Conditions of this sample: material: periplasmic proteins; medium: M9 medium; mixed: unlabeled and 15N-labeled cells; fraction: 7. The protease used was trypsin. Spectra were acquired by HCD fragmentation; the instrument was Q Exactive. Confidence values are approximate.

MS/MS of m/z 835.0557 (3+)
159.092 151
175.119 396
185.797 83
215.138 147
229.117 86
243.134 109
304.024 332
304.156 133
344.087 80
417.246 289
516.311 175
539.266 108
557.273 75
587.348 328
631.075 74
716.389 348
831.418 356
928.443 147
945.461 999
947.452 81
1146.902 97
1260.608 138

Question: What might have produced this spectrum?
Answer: ELAGWMC[+125.0477]DVLDSINDEAVIER - secure, 99%

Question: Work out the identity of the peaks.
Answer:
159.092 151 imm. W
175.119 396 y1+
185.797 83 ?
215.138 147 a2+
229.117 86 int LD
243.134 109 b2+
304.024 332 ?
304.156 133 y2+
344.087 80 int C[+125.0477]D
417.246 289 y3+
516.311 175 y4+
539.266 108 b5-H2O+
557.273 75 b5+
587.348 328 y5+
631.075 74 ?
716.389 348 y6+
831.418 356 y7+
928.443 147 y8-NH3+
945.461 999 y8+
947.452 81 ?
1146.902 97 ?
1260.608 138 y11+

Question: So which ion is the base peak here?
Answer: The peak at m/z 945.461 belongs to y8+, i.e. the last 8 residues (NDEAVIER), charge 1+.

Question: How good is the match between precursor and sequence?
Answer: The error is +1.8 ppm relative to the theoretical m/z of 835.0542.

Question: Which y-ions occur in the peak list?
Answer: y1, y2, y3, y4, y5, y6, y7, y8 and y11.